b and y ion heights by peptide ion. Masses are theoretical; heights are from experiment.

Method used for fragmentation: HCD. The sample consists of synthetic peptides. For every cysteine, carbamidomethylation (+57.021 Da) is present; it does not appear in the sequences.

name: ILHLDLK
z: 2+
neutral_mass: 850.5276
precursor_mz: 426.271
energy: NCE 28
ProductMz|norm. int.|assignment
147.11|31|y1+
227.18|501|b2+
260.20|5|y2+
313.19|275|y5++
369.73|323|y6++
375.22|9|y3+
488.31|8|y4+
625.37|1000|y5+
738.45|147|y6+
//

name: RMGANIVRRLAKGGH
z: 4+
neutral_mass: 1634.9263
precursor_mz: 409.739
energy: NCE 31
ProductMz|norm. int.|assignment
156.08|1000|y1+
213.10|50|y2+
270.12|97|y3+
345.17|150|b3+
352.21|149|b9+++
369.57|23|y10+++
369.72|27|y7++
416.21|214|b4+
431.26|27|y12+++
450.27|93|y13+++
456.28|59|b12+++
475.29|41|b13+++
493.95|197|y14+++
494.29|581|b14+++
530.25|316|b5+
619.87|30|b11++
643.33|52|b6+
674.90|97|y13++
740.42|105|y14++
//

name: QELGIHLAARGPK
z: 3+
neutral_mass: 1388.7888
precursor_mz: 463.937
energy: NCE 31
ProductMz|norm. int.|assignment
147.11|45|y1+
244.17|26|y2+
258.11|47|b2+
264.67|6|y5++
300.18|24|y6++
301.19|36|y3+
339.68|21|b6++
356.73|91|y7++
371.19|12|b3+
425.26|640|y8++
457.29|22|y4+
481.80|98|y9++
510.31|1000|y10++
528.33|150|y5+
541.30|14|b5+
566.85|589|y11++
599.36|583|y6+
631.37|113|y12++
712.45|417|y7+
849.51|52|y8+
//

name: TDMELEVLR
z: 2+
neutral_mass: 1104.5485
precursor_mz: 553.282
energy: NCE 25
ProductMz|norm. int.|assignment
175.12|110|y1+
217.08|749|b2+
288.20|132|y2+
315.20|7|y5++
348.12|195|b3+
379.72|6|y6++
387.27|199|y3+
445.24|388|y7++
477.16|256|b4+
502.76|19|y8++
516.31|601|y4+
590.25|94|b5+
629.40|1000|y5+
719.29|48|b6+
758.44|803|y6+
818.36|39|b7+
889.48|985|y7+
931.44|16|b8+
1004.51|139|y8+
//

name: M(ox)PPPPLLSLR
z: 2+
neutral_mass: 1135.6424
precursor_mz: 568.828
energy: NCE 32
ProductMz|norm. int.|assignment
175.12|32|y1+
245.10|82|b2+
288.20|5|y2+
342.15|55|b3+
349.73|128|y6++
375.24|21|y3+
398.26|671|y7++
439.20|6|b4+
446.78|772|y8++
488.32|43|y4+
495.31|170|y9++
601.40|29|y5+
698.46|348|y6+
795.51|468|y7+
892.56|1000|y8+
989.61|102|y9+
//

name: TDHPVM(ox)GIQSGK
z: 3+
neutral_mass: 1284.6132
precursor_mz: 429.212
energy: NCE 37
ProductMz|norm. int.|assignment
147.11|367|y1+
204.13|514|y2+
217.08|51|b2+
275.63|36|b5++
291.17|750|y3+
349.15|43|b6++
354.14|1000|b3+
418.22|22|y8++
419.22|352|y4+
451.19|184|b4+
550.26|654|b5+
589.33|308|y6+
697.30|80|b6+
754.32|170|b7+
932.49|31|y9+
//

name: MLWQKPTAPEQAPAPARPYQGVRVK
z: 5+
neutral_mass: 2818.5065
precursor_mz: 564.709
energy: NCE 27
ProductMz|norm. int.|assignment
147.11|4|y1+
245.13|129|b2+
424.25|140|y11+++
425.25|6|y7++
431.21|29|b3+
443.24|16|b7++
447.93|5|y12+++
478.75|33|b8++
480.28|359|y13+++
503.96|51|y14+++
527.28|16|b9++
546.65|5|y15+++
558.37|18|y5+
559.27|30|b4+
587.35|15|y10++
591.80|66|b10++
622.01|131|y17+++
625.33|7|b17+++
635.87|576|y11++
645.69|9|y18+++
655.83|67|b11++
671.39|110|y12++
687.36|9|b5+
691.35|47|b12++
711.72|23|y20+++
712.03|21|b19+++
719.92|1000|y13++
754.42|19|y21+++
755.44|105|y14++
784.42|9|b6+
797.11|5|y22+++
819.47|47|y15++
883.99|11|y16++
885.47|7|b7+
932.51|5|y17++
946.55|5|y8+
956.50|66|b8+
1067.55|7|b19++
1182.60|8|b10+
//